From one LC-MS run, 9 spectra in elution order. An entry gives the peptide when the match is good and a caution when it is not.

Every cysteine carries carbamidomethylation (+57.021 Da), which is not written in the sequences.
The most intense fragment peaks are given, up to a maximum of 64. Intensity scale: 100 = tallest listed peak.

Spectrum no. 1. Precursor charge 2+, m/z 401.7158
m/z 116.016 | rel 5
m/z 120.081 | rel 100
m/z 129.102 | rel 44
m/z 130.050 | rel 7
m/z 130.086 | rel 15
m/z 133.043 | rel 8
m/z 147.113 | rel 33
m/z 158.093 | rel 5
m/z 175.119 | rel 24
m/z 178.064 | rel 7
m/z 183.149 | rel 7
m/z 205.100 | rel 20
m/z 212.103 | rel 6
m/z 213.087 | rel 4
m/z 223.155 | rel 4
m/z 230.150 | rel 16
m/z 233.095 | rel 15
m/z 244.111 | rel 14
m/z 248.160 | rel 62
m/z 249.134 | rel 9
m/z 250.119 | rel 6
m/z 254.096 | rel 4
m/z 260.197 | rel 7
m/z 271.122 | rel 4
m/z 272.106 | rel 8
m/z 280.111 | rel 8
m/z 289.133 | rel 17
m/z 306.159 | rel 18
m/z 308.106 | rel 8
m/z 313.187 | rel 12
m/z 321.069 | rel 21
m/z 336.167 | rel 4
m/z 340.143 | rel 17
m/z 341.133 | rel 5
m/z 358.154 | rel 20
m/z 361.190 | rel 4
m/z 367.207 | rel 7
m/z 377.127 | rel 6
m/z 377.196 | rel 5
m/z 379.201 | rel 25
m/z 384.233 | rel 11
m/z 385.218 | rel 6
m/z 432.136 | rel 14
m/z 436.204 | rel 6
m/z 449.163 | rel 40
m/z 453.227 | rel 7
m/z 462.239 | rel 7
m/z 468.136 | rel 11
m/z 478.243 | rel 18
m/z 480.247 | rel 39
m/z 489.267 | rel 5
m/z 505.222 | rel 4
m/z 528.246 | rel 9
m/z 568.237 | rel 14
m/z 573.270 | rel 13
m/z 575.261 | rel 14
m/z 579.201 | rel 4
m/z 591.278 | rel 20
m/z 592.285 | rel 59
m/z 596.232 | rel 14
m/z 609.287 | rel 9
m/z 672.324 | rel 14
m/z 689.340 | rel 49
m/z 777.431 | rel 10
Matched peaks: 175.119 = y1 | 306.159 = y2 | 377.196 = y3 | 478.243 = y4 | 592.285 = y5 | 689.340 = y6 | 158.093 = y1-NH3 | 289.133 = y2-NH3 | 575.261 = y5-NH3 | 336.167 = y6-H2O++ | 480.247 = b5-NH3 | 183.149 = a2
Putative IDs:
* LPNTAMR [0.98]
Molecular formula: C33H59N11O10S | Precursor error: +0.4 ppm | Bonds covered: 6 of 6 | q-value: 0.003 | Measured neutral mass: 801.417 Da
Probable co-eluting peptide: KCCFETMTK, 3+, precursor 402.18. Ions: 147.113 = y1 | 248.160 = y2 | 379.201 = y3 | 449.163 = b3 | 596.232 = b4 | 609.287 = y5

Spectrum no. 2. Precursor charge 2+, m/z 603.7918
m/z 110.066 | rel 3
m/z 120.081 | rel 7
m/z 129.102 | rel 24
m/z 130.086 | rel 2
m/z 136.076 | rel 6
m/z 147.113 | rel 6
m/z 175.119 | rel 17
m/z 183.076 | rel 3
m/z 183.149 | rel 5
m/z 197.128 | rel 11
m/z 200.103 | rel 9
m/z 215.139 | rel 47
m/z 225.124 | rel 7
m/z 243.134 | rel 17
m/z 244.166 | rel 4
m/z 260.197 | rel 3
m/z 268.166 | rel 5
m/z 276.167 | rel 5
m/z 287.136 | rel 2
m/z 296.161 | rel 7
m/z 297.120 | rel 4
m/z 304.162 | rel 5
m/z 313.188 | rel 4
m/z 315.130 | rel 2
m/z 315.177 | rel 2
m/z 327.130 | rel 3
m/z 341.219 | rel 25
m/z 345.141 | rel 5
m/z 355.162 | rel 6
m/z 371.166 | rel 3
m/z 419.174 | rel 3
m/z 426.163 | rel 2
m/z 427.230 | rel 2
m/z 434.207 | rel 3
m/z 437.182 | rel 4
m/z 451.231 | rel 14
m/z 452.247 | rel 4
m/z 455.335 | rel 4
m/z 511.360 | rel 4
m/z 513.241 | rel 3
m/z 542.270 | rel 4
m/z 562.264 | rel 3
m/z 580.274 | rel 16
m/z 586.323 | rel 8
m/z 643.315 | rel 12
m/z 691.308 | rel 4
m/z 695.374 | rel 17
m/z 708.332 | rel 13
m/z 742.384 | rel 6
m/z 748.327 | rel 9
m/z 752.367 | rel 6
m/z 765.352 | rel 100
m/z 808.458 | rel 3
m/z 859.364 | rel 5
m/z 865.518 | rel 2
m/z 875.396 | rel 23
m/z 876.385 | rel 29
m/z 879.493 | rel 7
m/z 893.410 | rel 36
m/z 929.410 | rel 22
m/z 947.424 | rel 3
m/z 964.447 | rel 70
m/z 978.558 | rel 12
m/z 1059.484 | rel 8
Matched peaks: 175.119 = y1 | 451.231 = y3 | 580.274 = y4 | 708.332 = y5 | 964.447 = y7 | 243.134 = b2 | 434.207 = y3-NH3 | 562.264 = y4-H2O | 691.308 = y5-NH3 | 947.424 = y7-NH3 | 225.124 = b2-H2O | 215.139 = a2 | 120.081 = imm(F)
Putative IDs:
* LEQQQEEFR [0.80]
* LEQQQEFER [0.05]
Measured neutral mass: 1205.569 Da
Probable co-eluting peptide: KVVALPEQPPK, 2+, precursor 603.37. Ions: 147.113 = y1 | 244.166 = y2 | 341.219 = y3 | 511.360 = b5 | 695.374 = y6 | 808.458 = y7 | 865.518 = b8 | 879.493 = y8 | 978.558 = y9

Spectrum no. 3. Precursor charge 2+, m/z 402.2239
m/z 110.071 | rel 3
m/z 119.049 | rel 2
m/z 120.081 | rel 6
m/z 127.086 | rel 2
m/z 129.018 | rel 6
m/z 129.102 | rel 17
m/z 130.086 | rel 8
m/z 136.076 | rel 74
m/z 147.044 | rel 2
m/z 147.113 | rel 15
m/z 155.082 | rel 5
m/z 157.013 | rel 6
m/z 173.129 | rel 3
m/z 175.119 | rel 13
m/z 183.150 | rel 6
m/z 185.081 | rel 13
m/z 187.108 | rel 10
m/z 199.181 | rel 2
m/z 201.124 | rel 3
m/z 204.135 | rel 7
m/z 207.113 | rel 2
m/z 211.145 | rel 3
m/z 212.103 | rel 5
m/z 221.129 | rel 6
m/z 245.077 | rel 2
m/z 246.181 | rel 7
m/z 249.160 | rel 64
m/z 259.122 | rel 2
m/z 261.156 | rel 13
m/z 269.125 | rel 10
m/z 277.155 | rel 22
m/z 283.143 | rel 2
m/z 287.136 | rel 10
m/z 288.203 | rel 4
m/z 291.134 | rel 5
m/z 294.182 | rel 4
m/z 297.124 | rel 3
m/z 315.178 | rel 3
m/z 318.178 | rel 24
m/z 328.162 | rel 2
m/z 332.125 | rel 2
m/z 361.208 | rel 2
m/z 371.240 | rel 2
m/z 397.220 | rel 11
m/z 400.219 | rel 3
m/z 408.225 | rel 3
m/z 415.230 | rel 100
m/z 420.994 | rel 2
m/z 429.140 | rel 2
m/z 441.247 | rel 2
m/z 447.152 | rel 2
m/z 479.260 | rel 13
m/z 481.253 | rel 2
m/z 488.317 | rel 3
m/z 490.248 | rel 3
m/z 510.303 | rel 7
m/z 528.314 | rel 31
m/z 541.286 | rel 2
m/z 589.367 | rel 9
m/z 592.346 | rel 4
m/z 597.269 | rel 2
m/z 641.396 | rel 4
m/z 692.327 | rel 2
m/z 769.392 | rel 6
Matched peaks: 147.113 = y1 | 294.182 = y2 | 408.225 = y3 | 479.260 = y4 | 592.346 = y5 | 212.103 = b2 | 129.102 = y1-H2O | 130.086 = y1-NH3 | 277.155 = y2-NH3 | 120.081 = imm(F)
Putative IDs:
* NPLANFK [0.85]
Molecular formula: C37H58N10O10 | Precursor error: -0.6 ppm | Bonds covered: 5 of 6 | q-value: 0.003 | Measured neutral mass: 802.433 Da
Probable co-eluting peptide: YLLPGGGK, 2+, precursor 402.73. Ions: 204.135 = y2 | 261.156 = y3 | 318.178 = y4 | 415.230 = y5 | 528.314 = y6 | 641.396 = y7

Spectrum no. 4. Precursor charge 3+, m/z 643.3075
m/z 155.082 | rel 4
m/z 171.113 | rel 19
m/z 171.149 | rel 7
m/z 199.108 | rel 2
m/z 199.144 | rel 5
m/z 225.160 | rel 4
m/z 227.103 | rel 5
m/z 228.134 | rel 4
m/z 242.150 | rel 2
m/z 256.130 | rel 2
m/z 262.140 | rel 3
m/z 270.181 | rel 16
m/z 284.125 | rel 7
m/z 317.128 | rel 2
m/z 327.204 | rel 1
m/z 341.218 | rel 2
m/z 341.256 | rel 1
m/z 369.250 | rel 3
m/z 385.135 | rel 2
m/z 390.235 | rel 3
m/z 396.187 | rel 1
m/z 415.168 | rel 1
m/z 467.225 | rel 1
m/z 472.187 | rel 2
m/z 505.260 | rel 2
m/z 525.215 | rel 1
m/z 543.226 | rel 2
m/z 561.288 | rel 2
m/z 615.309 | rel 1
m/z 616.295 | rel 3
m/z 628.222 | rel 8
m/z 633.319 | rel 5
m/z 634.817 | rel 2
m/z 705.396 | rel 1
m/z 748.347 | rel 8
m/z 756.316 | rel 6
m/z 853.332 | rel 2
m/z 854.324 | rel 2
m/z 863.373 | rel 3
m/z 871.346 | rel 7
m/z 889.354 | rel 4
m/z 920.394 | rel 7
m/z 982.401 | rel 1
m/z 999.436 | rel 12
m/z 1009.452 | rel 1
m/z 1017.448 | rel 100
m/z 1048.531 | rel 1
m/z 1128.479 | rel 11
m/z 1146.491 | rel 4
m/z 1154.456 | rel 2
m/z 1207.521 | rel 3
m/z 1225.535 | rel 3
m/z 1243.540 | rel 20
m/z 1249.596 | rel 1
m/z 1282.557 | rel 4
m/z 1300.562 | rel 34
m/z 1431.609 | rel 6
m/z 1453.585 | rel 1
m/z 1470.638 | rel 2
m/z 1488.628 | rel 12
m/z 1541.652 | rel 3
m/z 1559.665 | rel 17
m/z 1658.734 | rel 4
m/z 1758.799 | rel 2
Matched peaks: no assignments
Putative IDs: unassigned
Measured neutral mass: 1926.901 Da

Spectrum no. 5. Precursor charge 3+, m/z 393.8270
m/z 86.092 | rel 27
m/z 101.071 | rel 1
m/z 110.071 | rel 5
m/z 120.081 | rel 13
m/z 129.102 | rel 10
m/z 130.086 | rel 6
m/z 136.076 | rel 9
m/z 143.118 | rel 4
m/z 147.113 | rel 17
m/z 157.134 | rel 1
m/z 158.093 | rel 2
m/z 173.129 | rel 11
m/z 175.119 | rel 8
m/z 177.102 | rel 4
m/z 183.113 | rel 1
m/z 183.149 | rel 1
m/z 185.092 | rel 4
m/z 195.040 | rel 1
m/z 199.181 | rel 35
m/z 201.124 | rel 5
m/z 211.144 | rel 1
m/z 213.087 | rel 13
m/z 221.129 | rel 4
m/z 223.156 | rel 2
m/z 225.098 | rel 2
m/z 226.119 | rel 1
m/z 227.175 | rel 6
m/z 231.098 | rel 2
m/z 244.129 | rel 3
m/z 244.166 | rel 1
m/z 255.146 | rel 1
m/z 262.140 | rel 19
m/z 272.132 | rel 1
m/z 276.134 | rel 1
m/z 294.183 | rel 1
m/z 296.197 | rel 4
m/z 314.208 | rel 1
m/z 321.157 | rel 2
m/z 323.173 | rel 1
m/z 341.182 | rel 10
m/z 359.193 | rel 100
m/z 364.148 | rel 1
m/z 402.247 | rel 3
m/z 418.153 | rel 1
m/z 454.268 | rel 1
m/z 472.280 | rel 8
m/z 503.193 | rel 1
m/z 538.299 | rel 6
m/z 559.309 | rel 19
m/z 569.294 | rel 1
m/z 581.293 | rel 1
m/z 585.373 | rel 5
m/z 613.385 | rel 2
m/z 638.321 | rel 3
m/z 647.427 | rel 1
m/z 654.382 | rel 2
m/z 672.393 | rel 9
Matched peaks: no assignments
Putative IDs: none found
Measured neutral mass: 1178.459 Da

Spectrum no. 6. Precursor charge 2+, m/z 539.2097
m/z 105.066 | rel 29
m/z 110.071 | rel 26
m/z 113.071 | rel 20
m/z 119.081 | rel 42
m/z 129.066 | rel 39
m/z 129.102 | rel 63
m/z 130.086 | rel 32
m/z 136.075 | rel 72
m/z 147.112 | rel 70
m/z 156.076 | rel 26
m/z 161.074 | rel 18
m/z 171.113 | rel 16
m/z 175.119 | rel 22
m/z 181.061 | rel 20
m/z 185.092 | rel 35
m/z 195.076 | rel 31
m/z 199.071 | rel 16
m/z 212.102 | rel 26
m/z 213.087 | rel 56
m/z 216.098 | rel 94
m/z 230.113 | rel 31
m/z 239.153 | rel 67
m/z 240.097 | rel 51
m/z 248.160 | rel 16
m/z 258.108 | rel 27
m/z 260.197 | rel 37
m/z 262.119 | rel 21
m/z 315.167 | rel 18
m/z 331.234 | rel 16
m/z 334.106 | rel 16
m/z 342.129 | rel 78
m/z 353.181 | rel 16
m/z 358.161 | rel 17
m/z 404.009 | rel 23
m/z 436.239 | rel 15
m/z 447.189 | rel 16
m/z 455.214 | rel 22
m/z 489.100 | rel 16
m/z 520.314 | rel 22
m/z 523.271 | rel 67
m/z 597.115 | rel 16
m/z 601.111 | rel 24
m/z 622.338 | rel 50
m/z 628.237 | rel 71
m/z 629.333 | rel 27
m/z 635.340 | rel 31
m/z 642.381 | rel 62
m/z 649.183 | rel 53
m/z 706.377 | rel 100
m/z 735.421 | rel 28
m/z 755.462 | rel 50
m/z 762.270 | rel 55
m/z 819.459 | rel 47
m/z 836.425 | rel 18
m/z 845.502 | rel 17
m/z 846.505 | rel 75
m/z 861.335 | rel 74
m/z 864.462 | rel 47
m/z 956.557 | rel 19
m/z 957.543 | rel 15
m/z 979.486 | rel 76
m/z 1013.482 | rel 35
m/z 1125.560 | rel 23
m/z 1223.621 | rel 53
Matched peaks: 156.076 = y1 | 628.237 = y5 | 161.074 = a2 | 110.071 = imm(H)
Putative IDs:
* GMFNPEDMH [0.35]
Measured neutral mass: 1076.405 Da

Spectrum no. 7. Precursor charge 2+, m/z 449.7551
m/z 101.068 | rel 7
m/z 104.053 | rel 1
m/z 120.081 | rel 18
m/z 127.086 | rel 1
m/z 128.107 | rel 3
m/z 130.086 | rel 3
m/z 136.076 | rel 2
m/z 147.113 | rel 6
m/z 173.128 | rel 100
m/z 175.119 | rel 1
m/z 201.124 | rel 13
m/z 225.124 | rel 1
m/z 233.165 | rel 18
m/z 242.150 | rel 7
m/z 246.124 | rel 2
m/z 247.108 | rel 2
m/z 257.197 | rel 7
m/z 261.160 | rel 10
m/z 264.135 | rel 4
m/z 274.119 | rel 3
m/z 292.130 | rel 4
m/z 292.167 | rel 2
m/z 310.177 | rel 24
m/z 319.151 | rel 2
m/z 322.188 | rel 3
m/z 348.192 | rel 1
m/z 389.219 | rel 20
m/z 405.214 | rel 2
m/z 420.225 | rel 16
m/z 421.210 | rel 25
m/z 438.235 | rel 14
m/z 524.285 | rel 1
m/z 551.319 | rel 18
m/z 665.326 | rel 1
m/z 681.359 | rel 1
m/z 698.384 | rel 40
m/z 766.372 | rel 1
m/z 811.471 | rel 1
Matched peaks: 147.113 = y1 | 310.177 = y2 | 438.235 = y3 | 551.319 = y4 | 698.384 = y5 | 811.471 = y6 | 201.124 = b2 | 348.192 = b3 | 130.086 = y1-NH3 | 292.167 = y2-H2O | 420.225 = y3-H2O | 421.210 = y3-NH3 | 681.359 = y5-NH3 | 173.128 = a2 | 233.165 = int. LF-CO | 242.150 = int. IQ | 261.160 = int. LF | 264.135 = int. QY-CO | 292.130 = int. QY | 389.219 = int. FIQ | 405.214 = int. IQY | 120.081 = imm(F) | 136.076 = imm(Y)
Putative IDs:
* SLFIQYK [0.95]
Molecular formula: C44H67N9O11 | Precursor error: -0.4 ppm | Bonds covered: 6 of 6 | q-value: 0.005 | Measured neutral mass: 897.496 Da

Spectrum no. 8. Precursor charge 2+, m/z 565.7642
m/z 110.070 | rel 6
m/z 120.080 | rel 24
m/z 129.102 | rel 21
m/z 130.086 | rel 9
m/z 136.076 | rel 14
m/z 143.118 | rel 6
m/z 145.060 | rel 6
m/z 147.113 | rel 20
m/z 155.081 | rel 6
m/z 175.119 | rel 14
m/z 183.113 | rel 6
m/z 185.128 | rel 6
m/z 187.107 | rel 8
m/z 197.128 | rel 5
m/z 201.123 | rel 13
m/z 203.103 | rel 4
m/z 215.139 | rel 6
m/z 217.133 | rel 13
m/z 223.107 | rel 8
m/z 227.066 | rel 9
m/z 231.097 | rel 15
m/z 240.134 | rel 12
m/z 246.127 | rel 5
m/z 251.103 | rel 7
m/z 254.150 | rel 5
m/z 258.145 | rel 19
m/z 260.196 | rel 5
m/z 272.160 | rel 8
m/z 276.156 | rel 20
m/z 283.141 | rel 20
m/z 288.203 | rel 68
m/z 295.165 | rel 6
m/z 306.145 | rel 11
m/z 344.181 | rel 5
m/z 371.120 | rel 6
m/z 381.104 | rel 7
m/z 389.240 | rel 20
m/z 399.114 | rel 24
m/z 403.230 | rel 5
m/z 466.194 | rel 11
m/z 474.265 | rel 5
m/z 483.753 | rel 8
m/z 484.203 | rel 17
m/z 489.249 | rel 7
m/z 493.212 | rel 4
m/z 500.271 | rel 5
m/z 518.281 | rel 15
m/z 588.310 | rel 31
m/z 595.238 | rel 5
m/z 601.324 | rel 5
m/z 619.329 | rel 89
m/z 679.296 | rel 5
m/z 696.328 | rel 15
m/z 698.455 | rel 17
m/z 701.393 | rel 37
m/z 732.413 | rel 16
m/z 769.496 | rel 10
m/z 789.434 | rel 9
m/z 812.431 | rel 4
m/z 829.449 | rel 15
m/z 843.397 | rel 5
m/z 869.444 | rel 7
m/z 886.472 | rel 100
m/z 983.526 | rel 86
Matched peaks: no assignments
Putative IDs: unknown
Measured neutral mass: 1129.514 Da
Part of the spectrum fits: FPGQLNADLR, 2+, precursor 565.80. Ions: 175.119 = y1 | 288.203 = y2 | 403.230 = y3 | 474.265 = y4 | 588.310 = y5 | 701.393 = y6 | 829.449 = y7 | 843.397 = b8 | 886.472 = y8 | 983.526 = y9

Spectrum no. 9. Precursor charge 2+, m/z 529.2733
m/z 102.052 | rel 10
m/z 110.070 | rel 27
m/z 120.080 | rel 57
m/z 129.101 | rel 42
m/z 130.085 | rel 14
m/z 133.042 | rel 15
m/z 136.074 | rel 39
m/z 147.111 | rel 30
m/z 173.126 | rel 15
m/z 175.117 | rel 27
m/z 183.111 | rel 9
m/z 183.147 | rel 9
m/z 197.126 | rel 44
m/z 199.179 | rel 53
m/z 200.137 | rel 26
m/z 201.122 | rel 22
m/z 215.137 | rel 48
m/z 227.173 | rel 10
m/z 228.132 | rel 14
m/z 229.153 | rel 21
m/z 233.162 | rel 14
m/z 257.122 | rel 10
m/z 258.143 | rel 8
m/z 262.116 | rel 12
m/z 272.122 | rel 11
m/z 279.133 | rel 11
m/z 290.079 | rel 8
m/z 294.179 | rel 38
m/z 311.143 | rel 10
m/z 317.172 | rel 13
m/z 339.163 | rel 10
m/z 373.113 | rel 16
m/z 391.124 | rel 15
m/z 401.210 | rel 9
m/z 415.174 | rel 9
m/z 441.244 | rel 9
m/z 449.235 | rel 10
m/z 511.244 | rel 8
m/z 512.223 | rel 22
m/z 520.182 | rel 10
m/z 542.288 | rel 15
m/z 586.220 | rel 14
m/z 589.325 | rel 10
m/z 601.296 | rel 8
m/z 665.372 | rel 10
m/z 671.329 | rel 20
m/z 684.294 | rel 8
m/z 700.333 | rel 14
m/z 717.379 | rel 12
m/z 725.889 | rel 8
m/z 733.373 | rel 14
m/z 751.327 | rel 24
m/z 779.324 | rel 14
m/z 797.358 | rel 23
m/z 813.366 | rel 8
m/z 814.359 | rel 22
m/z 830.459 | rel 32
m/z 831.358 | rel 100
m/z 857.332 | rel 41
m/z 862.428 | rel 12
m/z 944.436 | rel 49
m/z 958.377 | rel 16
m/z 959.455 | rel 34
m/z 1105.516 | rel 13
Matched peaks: 147.111 = y1 | 294.179 = y2 | 441.244 = y3 | 542.288 = y4 | 671.329 = y5 | 831.358 = y6 | 944.436 = y7 | 227.173 = b2 | 129.101 = y1-H2O | 130.085 = y1-NH3 | 813.366 = y6-H2O | 199.179 = a2 | 373.113 = int. CET-H2O | 391.124 = int. CET | 120.080 = imm(F) | 133.042 = imm(C(cam))
Putative IDs:
* ILCETFFK [0.95]
Molecular formula: C50H76N10O13S | Precursor error: +0.6 ppm | Bonds covered: 7 of 7 | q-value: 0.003 | Measured neutral mass: 1056.532 Da

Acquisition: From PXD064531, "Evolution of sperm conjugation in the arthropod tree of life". Cleaved with trypsin. Instrument used: Orbitrap Fusion Lumos.